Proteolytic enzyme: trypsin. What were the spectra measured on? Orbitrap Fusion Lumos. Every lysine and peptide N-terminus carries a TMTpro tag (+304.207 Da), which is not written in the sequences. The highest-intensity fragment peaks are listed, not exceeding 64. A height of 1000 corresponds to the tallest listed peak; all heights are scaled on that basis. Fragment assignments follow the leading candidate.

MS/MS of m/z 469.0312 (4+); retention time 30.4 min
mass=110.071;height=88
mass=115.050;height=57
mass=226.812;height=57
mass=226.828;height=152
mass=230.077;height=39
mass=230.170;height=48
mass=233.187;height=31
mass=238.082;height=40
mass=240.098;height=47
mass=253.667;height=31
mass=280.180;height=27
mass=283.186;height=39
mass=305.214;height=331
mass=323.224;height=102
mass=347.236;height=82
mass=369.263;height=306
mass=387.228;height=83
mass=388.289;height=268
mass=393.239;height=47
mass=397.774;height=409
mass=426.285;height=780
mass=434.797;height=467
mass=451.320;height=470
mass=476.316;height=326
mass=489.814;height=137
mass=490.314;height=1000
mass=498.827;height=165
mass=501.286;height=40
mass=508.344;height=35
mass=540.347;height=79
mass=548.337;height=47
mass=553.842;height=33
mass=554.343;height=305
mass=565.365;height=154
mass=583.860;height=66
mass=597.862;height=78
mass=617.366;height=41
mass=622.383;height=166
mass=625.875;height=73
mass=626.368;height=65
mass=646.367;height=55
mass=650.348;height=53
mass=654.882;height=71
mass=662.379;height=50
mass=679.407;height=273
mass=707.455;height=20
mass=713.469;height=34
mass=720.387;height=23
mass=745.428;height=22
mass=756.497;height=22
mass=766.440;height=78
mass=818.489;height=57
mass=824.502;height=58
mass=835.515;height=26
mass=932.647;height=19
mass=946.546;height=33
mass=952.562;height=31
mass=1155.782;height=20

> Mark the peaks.
451.320 is y1 +K; 565.365 is y2 +N; 283.186 is y2^2; 622.383 is y3 +G; 679.407 is y4 +G; 766.440 is y5 +S; 369.263 is b1^2 +K; 397.774 is b2^2 +G; 426.285 is b3^2 +G; 490.314 is b4^2 +Q; 554.343 is b5^2 +Q; 597.862 is b6^2 +S; 626.368 is b7^2 +G; 654.882 is b8^2 +G; 548.337 is y2-NH3; 662.379 is y4-NH3; 617.366 is b7-H2O^2; 646.367 is b8-NH3^2; 115.050 is int GG; 305.214 is cleaved tag

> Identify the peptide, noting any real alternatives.
1. KGGQQSGGNK, 99%

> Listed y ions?
y1, y2, y3, y4 and y5.

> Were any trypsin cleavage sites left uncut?
Cleavage was missed after K1, for a total of 1.